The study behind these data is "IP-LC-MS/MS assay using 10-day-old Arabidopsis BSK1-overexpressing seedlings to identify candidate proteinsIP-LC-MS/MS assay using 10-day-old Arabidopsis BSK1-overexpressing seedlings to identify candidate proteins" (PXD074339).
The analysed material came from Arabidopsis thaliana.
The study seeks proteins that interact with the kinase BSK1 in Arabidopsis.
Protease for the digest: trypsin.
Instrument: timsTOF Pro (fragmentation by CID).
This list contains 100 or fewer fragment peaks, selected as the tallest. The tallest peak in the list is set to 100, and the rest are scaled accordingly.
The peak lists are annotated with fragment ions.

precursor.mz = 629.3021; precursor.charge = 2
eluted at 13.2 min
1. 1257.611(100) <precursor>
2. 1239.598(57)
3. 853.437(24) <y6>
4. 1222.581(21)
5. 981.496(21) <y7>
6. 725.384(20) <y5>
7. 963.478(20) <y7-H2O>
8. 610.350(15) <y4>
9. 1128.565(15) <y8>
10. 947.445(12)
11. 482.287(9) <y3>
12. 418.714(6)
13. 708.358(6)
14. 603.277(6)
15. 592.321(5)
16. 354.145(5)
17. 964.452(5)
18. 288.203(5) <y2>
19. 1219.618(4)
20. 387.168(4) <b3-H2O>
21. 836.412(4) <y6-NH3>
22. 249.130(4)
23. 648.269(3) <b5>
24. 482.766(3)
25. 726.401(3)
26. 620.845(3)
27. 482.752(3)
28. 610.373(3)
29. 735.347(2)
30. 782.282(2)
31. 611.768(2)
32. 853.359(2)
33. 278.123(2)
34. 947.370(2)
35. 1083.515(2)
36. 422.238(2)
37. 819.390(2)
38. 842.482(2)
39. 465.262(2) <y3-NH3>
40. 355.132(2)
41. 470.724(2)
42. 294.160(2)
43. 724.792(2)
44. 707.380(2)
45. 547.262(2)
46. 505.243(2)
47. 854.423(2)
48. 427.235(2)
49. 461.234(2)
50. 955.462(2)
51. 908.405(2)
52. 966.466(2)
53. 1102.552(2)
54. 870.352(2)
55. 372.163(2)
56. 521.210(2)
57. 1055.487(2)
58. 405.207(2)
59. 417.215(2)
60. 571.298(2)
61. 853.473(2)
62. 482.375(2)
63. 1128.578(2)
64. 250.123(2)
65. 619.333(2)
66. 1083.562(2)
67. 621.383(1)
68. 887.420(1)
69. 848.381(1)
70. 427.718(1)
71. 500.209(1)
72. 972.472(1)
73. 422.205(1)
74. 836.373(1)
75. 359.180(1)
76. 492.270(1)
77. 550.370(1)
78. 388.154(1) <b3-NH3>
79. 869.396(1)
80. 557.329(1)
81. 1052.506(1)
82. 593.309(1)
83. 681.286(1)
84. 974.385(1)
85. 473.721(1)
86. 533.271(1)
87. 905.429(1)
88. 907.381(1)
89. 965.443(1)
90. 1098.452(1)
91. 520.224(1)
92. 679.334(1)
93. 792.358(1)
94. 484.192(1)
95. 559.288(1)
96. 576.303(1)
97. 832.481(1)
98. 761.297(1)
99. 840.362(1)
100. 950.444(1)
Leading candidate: EFQQDQH[+57.0215]LR
Match confidence: 0.90
Runners-up: none
Mods: carbamidomethylation on H7
Chemical formula: C53H80N18O18
Calculated mass: 1256.5898 Da
Matched intensity: 49%
Bond coverage: 7 of 8
Protein: 2S seed storage protein 4 (AT2S4, P15460)
Residues: 48-56
Observed mass: 1256.590 Da
Order not shown by the fragments: L8-R9